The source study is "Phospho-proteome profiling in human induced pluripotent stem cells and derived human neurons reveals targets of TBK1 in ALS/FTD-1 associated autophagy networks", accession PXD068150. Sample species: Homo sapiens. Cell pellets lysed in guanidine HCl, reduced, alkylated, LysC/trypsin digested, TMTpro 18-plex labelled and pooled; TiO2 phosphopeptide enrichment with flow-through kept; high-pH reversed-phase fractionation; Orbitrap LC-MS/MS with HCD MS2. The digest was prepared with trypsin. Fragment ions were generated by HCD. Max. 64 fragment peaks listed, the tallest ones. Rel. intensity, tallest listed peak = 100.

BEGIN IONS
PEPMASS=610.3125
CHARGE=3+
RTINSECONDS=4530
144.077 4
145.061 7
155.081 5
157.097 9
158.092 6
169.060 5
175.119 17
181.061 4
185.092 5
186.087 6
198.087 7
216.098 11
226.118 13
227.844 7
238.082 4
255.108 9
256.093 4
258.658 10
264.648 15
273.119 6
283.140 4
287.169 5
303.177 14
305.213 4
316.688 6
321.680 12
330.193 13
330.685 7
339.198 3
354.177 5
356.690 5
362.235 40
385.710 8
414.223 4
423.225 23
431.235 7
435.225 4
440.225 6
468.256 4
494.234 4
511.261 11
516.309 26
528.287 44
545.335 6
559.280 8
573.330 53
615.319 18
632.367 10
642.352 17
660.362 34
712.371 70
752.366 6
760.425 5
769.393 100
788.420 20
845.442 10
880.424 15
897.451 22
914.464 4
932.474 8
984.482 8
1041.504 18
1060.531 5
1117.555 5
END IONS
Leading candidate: [TMTpro]-GPGGSQGSQGPSPQGAR
Confidence: 99%
PTMs: a TMTpro tag on the N-terminus; Monoisotopic mass: 1827.9148 Da; Intensity explained: 84%; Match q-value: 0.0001; Protein match: Non-structural maintenance of chromosomes element 3 homolog (NSMCE3, Q96MG7); Residues: 53-69; Observed mass: 1827.916 Da
Matched peaks: 145.061 [internal GS], 155.081 [internal PG], 157.097 [internal PS-CO], 158.092 [y_1-NH3], 175.119 [y_1], 185.092 [internal PS], 186.087 [internal QG], 198.087 [internal SQ-H2O], 216.098 [internal SQ], 226.118 [internal PQ], 255.108 [internal GSQ-H2O], 264.648 [y_5 2+], 273.119 [internal GSQ], 283.140 [internal QGP], 303.177 [y_3], 305.213 [intact tag], 354.177 [internal PQGA], 356.690 [y_7 2+], 362.235 [b_1], 431.235 [y_4], 440.225 [y_9-H2O 2+], 511.261 [y_5-NH3], 516.309 [b_3], 528.287 [y_5], 545.335 [a_4], 573.330 [b_4], 615.319 [y_6], 632.367 [a_5], 642.352 [b_5-H2O], 660.362 [b_5], 712.371 [y_7], 752.366 [y_8-NH3], 760.425 [a_6], 769.393 [y_8], 788.420 [b_6], 845.442 [b_7], 880.424 [y_9-NH3], 897.451 [y_9], 914.464 [b_8-H2O], 932.474 [b_8], 984.482 [y_10], 1041.504 [y_11], 1060.531 [b_9], 1117.555 [b_10]